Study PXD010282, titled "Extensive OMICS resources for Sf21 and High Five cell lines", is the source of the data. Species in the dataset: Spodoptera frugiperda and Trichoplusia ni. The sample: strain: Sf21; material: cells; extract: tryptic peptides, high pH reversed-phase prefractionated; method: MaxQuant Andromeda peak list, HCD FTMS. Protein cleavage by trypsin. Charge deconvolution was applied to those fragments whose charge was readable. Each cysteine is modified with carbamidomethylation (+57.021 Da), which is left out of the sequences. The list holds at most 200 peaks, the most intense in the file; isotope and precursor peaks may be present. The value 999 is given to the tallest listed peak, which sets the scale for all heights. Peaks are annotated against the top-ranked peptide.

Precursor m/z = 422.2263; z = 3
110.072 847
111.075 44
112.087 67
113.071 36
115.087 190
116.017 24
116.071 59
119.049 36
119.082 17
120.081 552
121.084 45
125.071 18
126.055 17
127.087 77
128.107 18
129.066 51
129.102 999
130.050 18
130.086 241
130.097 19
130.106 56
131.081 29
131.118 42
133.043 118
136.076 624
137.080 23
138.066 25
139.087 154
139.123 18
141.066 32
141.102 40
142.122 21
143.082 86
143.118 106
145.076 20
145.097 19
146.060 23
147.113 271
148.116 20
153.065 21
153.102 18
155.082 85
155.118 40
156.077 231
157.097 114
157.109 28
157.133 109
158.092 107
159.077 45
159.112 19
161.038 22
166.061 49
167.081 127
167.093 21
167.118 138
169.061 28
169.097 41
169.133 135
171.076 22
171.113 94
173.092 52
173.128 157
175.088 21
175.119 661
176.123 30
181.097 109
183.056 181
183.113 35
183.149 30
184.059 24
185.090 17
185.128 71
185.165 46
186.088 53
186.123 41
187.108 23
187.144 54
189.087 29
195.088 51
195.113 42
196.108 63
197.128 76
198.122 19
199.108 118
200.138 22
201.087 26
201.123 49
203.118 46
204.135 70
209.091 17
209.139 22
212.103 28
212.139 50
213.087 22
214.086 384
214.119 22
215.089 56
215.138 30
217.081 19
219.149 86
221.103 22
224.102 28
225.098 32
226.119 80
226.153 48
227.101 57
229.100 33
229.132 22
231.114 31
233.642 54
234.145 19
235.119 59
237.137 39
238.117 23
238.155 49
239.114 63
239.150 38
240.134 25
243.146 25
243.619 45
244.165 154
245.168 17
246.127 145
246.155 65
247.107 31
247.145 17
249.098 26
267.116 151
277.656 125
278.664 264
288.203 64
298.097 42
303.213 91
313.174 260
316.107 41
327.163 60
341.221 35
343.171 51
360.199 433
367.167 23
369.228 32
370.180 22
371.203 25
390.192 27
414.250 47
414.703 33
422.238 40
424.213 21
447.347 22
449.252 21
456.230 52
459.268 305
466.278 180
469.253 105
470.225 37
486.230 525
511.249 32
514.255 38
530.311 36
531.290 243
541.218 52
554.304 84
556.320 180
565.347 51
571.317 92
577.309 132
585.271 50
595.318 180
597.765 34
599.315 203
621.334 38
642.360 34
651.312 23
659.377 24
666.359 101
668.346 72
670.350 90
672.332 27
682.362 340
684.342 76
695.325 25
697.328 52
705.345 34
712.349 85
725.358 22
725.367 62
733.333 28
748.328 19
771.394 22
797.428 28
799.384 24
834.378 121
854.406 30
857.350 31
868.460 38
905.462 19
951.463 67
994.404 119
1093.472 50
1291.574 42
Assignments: 175.119 (y1); 303.213 (y2); 466.278 (y3); 233.642 (y3++); 595.318 (y4); 666.359 (y5); 371.203 (b3); 486.230 (b4); 243.619 (b4++); 599.315 (b5); 670.350 (b6); 157.109 (y1-H2O); 158.092 (y1-NH3); 449.252 (y3-NH3); 577.309 (y4-H2O); 239.150 (b2-NH3); 120.081 (b2-NH3++); 327.163 (b6-NH3++); 571.317 (a5); 642.360 (a6); 112.087 (R-NH3 immonium); 136.076 (Y immonium); 137.080 (Y immonium isotope); 176.123 (y1 isotope); 234.145 (y3++ isotope)
Possible sequences: {"VRDDLAEYKR": "near certain, 99%"}
PTMs: none
Formula: C54H89N17O18
Error: -0.1 ppm
Cleavages seen: 7 of 9
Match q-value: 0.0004